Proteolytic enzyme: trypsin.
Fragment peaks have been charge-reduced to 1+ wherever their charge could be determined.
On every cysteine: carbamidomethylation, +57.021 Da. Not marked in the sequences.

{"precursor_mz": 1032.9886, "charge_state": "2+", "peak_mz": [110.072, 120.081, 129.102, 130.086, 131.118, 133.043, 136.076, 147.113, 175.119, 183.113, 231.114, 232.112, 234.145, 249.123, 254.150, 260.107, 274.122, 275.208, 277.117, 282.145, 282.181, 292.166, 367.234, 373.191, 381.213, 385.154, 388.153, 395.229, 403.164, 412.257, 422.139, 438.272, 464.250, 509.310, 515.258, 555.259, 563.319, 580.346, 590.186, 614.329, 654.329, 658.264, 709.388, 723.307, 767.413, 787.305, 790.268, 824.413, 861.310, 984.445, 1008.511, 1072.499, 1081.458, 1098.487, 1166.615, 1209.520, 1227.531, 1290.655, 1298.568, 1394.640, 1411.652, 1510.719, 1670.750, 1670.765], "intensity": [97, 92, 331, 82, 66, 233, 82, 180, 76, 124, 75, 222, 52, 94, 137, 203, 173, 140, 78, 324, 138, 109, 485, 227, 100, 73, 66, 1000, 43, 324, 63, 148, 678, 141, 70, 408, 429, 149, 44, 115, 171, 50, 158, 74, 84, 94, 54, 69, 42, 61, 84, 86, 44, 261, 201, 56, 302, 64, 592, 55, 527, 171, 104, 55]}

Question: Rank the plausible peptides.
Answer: [-17.0265]-QAVLCVLAENCDEAAYKK - confident

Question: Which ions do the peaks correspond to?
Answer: 147.113 y1+, 275.208 y2+, 438.272 y3+, 509.310 y4+, 580.346 y5+, 709.388 y6+, 824.413 y7+, 984.445 y8+, 1098.487 y9+, 1227.531 y10+, 1298.568 y11+, 1411.652 y12+, 1510.719 y13+, 1670.750 y14+, 282.145 b3+, 395.229 b4+, 555.259 b5+, 654.329 b6+, 767.413 b7+, 129.102 y1-H2O+, 130.086 y1-NH3+, 563.319 y5-NH3+, 1081.458 y9-NH3+, 1209.520 y10-H2O+, 254.150 a3+, 367.234 a4+, 232.112 internal CV-CO, 260.107 internal CV, 274.122 internal LC, 292.166 internal YK, 373.191 internal VLC, 133.043 C(cam) immonium, 136.076 Y immonium

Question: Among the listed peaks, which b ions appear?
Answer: b3, b4, b5, b6 and b7.

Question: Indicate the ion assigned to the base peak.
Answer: The m/z 395.229 peak is b4+, meaning the first 4 residues (QAVL), charge 1+.

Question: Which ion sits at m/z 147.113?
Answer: It is y1+ at m/z 147.113: the last residue (K), charge 1+.

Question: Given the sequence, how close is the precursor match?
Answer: Expected m/z 1032.9901; deviation -1.4 ppm.